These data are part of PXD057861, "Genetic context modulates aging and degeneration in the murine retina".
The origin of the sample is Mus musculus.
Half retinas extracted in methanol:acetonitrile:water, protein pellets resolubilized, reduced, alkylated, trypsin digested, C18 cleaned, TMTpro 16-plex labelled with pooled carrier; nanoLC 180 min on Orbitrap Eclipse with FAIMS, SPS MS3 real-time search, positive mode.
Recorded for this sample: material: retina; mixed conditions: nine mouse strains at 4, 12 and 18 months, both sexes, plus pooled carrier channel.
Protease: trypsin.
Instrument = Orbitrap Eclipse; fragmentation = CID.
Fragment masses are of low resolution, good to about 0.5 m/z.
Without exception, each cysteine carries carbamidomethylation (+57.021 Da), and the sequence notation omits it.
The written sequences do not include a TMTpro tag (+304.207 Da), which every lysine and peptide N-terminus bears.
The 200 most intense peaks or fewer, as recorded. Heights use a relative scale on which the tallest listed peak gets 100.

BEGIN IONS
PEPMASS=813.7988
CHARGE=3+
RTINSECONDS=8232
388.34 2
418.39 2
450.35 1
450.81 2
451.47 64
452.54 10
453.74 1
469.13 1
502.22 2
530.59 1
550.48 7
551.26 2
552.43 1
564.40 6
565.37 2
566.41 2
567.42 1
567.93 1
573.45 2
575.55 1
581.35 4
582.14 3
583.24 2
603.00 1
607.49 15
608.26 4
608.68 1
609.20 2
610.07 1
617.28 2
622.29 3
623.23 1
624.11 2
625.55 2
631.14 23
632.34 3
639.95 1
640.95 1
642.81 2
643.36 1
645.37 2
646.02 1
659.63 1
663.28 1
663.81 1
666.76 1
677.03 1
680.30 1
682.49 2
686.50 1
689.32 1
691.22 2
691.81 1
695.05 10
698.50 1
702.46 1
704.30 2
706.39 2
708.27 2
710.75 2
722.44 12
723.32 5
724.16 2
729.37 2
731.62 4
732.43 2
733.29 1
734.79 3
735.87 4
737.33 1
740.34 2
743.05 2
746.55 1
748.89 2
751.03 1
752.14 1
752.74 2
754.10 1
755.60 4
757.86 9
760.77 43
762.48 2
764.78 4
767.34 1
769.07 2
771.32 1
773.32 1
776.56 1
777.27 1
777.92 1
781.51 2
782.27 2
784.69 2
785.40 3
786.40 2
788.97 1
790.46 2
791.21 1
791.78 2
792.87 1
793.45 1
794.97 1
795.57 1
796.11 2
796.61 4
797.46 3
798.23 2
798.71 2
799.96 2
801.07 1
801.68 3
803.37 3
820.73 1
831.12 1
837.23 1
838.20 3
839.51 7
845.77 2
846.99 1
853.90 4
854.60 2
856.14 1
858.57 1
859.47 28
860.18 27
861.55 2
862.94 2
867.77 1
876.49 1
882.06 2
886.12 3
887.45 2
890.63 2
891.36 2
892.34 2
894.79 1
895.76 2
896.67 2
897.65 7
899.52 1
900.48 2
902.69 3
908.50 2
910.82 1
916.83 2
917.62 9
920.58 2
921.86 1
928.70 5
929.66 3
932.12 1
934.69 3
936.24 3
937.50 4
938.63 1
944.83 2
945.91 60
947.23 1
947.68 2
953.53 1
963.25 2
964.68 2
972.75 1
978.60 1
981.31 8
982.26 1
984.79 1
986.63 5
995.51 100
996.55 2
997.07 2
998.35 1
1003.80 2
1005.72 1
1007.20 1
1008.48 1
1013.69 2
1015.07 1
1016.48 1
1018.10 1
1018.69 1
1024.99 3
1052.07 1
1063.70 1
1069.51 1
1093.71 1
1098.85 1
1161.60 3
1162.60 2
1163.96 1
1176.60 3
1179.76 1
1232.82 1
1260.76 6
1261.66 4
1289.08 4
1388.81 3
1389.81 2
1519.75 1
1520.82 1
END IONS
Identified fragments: 451.47 y1 +K; 550.48 y2 +V; 607.49 y3 +G; 722.44 y4 +D; 418.39 b1 +L; 937.50 b6; 1260.76 b9 +E[-18.0106]LV; 1388.81 b10 +Q; 695.05 b10++; 760.77 b11++ +M; 859.47 b13++ +VV; 945.91 b15++ +DG; 995.51 b16++ +V; 902.69 y6-H2O; 631.14 b9++ or y9-H2O++; 452.54 y1 M+1; 723.32 y4 M+1; 938.63 b6 M+1; 1261.66 b9 M+1; 1389.81 b10 M+1
Sequence: LGFSEVE[-18.0106]LVQMVVDGVK
Reliability: 85%
Runners-up: nothing close
Modified residues: dehydration on E7 | Elemental formula: C99[13C]14H185N21[15N]4O31S | Mass error: +0.2 ppm | Share of listed intensity explained: 51% | Cleavages seen: 9 of 16 | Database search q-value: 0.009 | Protein match: Creatine kinase B-type (Ckb, Q04447) | Measured neutral mass: 2438.375 Da | Residues whose order the peaks leave open: G2-V6, E7-V9